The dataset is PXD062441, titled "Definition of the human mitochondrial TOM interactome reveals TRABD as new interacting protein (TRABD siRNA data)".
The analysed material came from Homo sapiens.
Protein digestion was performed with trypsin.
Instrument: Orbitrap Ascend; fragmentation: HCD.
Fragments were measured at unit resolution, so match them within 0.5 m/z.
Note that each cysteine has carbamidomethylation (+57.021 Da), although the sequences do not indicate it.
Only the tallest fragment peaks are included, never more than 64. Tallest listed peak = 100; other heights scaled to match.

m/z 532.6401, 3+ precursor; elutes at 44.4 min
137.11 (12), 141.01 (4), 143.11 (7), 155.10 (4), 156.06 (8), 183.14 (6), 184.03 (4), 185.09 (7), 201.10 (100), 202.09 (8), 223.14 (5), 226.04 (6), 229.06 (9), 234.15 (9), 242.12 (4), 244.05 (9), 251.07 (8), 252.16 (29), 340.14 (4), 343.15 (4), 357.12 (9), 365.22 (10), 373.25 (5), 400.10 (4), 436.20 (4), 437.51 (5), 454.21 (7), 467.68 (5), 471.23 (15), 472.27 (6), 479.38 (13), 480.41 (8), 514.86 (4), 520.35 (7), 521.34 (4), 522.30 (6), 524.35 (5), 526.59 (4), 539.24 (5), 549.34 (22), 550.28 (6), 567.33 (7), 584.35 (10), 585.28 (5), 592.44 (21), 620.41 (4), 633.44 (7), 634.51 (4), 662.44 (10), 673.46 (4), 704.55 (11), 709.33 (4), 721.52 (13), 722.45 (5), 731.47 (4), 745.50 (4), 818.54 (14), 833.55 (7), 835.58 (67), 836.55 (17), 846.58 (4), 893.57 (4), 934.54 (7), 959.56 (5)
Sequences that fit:
1) HLAGLGLTEAIDK[Label:13C(6)15N(2)]NK[Label:13C(6)15N(2)] (secure)
Modified residues: a heavy SILAC label on K13 and a heavy SILAC label on K15 | Formula: C57[13C]12H118N16[15N]4O22 | Intensity explained: 25% | Cleavages seen: 8 of 14 | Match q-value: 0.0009 | Source protein: Serpin H1 (SERPINH1, P50454) | Residues: 320-334 | Order taken from the database: H1-L2, A3-G6, D12-N14
Annotated peaks: y1 at 155.10, y4 at 520.35, y5 at 633.44, y6 at 704.55, y7 at 833.55, y8 at 934.54, y9++ at 524.35, y13++ at 673.46, b6 at 549.34, b7 at 662.44, b14++ at 721.52, y1-H2O at 137.11, y2-NH3 at 252.16, b2-NH3 at 234.15, b8-H2O at 745.50, a2 at 223.14, b6 13C at 550.28